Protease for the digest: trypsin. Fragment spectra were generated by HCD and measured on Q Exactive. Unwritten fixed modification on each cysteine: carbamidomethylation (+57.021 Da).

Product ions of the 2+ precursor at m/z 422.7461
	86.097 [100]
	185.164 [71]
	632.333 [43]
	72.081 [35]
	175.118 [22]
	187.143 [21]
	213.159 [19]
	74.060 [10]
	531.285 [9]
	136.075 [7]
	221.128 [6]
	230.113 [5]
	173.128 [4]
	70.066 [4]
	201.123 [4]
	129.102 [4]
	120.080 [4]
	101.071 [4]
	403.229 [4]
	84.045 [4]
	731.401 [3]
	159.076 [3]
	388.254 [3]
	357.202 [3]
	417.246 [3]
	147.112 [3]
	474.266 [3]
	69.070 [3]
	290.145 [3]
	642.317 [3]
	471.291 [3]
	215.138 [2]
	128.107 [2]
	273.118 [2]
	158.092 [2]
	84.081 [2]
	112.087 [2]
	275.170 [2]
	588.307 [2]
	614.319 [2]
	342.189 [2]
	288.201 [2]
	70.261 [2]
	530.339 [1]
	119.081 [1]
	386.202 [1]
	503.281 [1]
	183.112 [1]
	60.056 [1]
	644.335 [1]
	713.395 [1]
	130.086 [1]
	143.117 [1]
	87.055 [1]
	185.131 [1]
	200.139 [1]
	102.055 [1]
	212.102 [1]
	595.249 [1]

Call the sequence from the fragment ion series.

The precursor is at m/z 422.7461, its charge is 2+, and its neutral mass is 843.478 Da.

From the C-terminus, the y series, with water plus one proton (19.018) as its origin:
y1 175.118: +156.100 = R
y2 290.145: +115.027 = D
y3 403.229: +113.084 = L/I
y4 474.266: +71.037 = A
y5 531.285: +57.019 = G
y6 632.333: +101.048 = T
y7 731.401: +99.068 = V
Last y ion to whole peptide (MH+): 113.08 = L/I

The spectrum is assigned to IVTGALDR, calculated mass 843.481 Da. These steps cannot tell L from I.

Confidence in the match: 99%
Peaks accounted for:
  86.097 immonium L/I
  185.164 a2
  632.333 y6
  72.081 immonium V
  175.118 y1
  213.159 b2
  74.060 immonium T
  531.285 y5
  230.113 internal TGA
  173.128 internal VT-CO
  201.123 internal VT
  403.229 y3
  731.401 y7
  159.076 internal TG
  357.202 y7-H2O++
  474.266 y4
  290.145 y2
  273.118 y2-NH3
  158.092 y1-NH3
  112.087 immonium R-NH3
  614.319 y6-H2O
  386.202 y3-NH3
  183.112 internal VT-H2O
  713.395 y7-H2O
  212.102 internal TGA-H2O